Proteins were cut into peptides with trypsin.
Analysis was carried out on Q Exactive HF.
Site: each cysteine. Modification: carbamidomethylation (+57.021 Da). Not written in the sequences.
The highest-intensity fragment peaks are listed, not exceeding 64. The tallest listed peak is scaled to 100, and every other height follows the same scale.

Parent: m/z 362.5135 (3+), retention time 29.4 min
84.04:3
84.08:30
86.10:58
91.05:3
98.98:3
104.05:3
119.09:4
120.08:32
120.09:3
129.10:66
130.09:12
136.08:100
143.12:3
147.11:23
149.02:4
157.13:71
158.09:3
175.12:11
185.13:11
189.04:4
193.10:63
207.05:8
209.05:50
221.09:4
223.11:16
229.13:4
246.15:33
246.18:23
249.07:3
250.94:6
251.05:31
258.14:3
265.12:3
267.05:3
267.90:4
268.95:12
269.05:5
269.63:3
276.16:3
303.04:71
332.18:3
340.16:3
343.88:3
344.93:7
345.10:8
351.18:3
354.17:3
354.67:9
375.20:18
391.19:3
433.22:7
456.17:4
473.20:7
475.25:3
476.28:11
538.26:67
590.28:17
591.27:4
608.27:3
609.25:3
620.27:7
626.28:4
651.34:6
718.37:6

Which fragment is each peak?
{"y1 +K": 147.11, "y2 +V": 246.18, "y4 +ND": 475.25, "y5 +D": 590.28, "y6 +K": 718.37, "y7 2+ +F": 433.22, "b2 +GY": 221.09, "y1-H2O": 129.10, "y1-NH3": 130.09, "y6-NH3 2+": 351.18, "a2": 193.10, "internal-DND": 345.10, "internal-KDND": 473.20, "immonium K-NH3": 84.08, "immonium F": 120.08, "immonium Y": 136.08}

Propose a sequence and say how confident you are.
GYFKDNDVK (prob. 99%)

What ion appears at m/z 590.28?
The peak at m/z 590.28 is assigned to y5, which represents the last 5 residues (DNDVK), charge 1+.

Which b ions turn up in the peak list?
b2.